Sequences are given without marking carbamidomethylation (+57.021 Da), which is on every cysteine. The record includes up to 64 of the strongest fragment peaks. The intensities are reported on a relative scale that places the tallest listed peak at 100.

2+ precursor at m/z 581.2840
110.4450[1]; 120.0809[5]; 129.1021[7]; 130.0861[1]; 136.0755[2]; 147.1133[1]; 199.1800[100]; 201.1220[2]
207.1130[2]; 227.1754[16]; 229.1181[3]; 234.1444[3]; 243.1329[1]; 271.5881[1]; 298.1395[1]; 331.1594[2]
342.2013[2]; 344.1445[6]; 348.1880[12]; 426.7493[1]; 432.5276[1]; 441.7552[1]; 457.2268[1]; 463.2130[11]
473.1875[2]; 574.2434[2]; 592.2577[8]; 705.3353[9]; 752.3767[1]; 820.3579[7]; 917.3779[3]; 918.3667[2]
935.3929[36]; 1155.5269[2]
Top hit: LIDDIEDNSK
Chance of being right: 0.99
Precursor mass error: -2.3 ppm | Protein match: Geranylgeranyl pyrophosphate synthase (GGPS1, O95749) | Location: 62-71 | Stretches of unproven order: none
Peak annotations:
199.1800,a2
935.3929,y8
227.1754,b2
348.1880,y3
463.2130,y4
705.3353,y6
592.2577,y5
820.3579,y7
129.1021,y1-H2O
344.1445,int(IDD)
229.1181,int(ID)
234.1444,y2
917.3779,y8-H2O
918.3667,y8-NH3
331.1594,y3-NH3
342.2013,b3
473.1875,int(DDIE)
574.2434,y5-H2O
201.1220,int(ID-CO)
147.1133,y1
130.0861,y1-NH3
457.2268,b4
243.1329,int(IE)

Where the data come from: The sample was taken from Homo sapiens. Acquired with HCD fragmentation.